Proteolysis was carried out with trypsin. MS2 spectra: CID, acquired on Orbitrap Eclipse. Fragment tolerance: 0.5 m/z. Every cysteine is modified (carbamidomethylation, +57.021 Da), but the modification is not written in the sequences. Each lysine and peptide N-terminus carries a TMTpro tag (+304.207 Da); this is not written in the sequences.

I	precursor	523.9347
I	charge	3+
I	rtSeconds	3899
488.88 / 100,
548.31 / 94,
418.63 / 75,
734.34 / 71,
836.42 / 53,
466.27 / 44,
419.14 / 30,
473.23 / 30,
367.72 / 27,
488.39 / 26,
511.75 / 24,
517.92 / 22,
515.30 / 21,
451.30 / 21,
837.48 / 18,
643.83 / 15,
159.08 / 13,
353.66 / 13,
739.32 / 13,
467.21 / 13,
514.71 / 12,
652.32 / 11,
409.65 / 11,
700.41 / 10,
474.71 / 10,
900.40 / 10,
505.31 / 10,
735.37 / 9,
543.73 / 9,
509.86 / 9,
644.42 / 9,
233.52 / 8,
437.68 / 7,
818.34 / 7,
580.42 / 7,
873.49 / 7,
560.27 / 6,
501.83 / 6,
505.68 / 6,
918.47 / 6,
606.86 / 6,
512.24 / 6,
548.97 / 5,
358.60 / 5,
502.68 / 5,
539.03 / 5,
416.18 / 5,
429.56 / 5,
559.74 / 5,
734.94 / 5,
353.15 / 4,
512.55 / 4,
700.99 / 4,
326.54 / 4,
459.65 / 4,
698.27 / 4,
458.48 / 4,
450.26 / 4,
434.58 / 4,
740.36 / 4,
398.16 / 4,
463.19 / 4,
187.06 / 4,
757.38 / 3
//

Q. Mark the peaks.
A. y4 466.27 | y5 652.32 | y6 739.32 | y7 836.42 | y7²⁺ 418.63 | y8²⁺ 511.75 | b2 548.31 | b3 734.34 | b3²⁺ 367.72 | b5 918.47 | b9²⁺ 698.27 | y7-H2O²⁺ 409.65 | b5-H2O 900.40 | b6-H2O²⁺ 543.73 | precursor-H2O³⁺ 517.92 | immonium W 159.08 | y4 iso1 467.21 | y6 iso1 740.36 | y7 iso1 837.48

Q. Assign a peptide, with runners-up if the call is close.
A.
  NEWPSWPGHR | high

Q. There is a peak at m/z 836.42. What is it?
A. At m/z 836.42 the ion is y7, which denotes the last 7 residues (PSWPGHR), charge 1+.

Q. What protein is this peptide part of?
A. Cell division protein SepF (KY5_6092, A0A291QH20), residues 27 to 36.